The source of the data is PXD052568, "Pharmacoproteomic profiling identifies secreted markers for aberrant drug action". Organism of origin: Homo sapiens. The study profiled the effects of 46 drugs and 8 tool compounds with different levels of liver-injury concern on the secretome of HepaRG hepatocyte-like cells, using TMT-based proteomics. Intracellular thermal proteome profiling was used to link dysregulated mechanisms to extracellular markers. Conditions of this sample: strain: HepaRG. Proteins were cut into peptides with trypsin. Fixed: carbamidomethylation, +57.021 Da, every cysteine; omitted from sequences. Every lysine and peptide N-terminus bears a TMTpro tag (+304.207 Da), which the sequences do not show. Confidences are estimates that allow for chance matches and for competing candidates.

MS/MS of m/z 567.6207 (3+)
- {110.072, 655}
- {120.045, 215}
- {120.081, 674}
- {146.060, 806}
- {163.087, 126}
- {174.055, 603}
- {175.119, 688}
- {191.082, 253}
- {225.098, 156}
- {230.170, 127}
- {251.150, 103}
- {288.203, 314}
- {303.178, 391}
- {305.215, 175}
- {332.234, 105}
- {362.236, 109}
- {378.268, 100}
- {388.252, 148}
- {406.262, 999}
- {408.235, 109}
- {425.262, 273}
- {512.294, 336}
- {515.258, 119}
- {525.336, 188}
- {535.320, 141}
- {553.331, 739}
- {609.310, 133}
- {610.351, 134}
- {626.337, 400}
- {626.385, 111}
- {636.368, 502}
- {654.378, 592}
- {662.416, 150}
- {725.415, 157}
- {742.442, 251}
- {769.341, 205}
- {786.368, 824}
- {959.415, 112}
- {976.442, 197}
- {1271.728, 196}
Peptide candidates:
#1 TFTAW[Trp->Kynurenin]CNSHLR, highly likely
Chemical formula: C68[13C]7H114N20[15N]2O21S; Theoretical neutral mass: 1699.8425 Da; Precursor error: -1.3 ppm; Bond coverage: 10 of 10; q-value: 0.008; Measured neutral mass: 1699.840 Da
Fragment assignments:
b1	406.262
y6	786.368
b2	553.331
y1	175.119
imm. F	120.081
imm. H	110.072
b3	654.378
b3-H2O	636.368
y5	626.337
y4	512.294
y2	288.203
y3	425.262
y6-NH3	769.341
y7	976.442
a2	525.336
tag ion	305.215
b4	725.415
SH internal	225.098
b2-H2O	535.320
y5-NH3	609.310
y7-NH3	959.415
a3	626.385
y3-NH3	408.235
HL internal	251.150
a1	378.268